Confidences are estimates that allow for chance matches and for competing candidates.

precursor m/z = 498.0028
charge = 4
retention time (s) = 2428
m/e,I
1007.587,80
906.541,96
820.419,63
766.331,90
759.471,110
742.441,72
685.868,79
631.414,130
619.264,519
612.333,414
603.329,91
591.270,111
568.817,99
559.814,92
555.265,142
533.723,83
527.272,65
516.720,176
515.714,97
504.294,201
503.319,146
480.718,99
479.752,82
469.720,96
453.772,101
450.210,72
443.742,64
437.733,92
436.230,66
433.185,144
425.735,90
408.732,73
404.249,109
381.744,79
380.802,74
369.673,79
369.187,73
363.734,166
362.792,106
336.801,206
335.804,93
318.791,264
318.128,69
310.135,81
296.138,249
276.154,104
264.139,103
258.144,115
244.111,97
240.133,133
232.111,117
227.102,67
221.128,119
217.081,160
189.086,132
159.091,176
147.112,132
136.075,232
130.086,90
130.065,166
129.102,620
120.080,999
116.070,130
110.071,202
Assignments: {"147.112": "y1 +K", "276.154": "y2 +E", "404.249": "y3 +K", "503.319": "y4 +V", "631.414": "y5 +K", "759.471": "y6 +Q", "906.541": "y7 +F", "453.772": "y7++", "1007.587": "y8 +T", "504.294": "y8++", "568.817": "y9++ +E", "612.333": "y10++ +S", "685.868": "y11++ +F", "433.185": "b3 +M[Oxidation]RE", "619.264": "b4 +W", "310.135": "b4++", "766.331": "b5 +F", "129.102": "y1-H2O", "130.086": "y1-NH3", "258.144": "y2-H2O", "742.441": "y6-NH3", "559.814": "y9-H2O++", "603.329": "y10-H2O++", "369.187": "b3-CH4SO", "555.265": "b4-CH4SO", "533.723": "b8-NH3++", "591.270": "a4", "189.086": "int SE-CO", "217.081": "int SE", "318.128": "int SET", "120.080": "F immonium", "159.091": "W immonium"}
Suggested sequence: M[Oxidation]REWFSETFQKVKEK
Estimated confidence: confident, 99%
Not ruled out: none
Molecular formula: C90H137N23O26S | Calculated monoisotopic mass: 1987.9826 Da | Cleavages seen: 12 of 14 | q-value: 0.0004 | Protein match: Apolipoprotein C-I (APOC1, P02654) | Location: 64-78 | Neutral mass: 1987.982 Da

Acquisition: Origin (species): Homo sapiens. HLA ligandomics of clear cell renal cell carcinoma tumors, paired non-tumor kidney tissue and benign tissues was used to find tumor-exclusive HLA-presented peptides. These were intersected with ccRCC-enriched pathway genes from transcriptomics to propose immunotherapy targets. Conditions of this sample: material: tumor tissue; clinical group: clear cell renal cell carcinoma; extract: HLA class II peptides (Tü39 and L243 immunoprecipitation). Prep note: protease digestion skipped. Fragmentation by HCD; spectra measured on LTQ Orbitrap.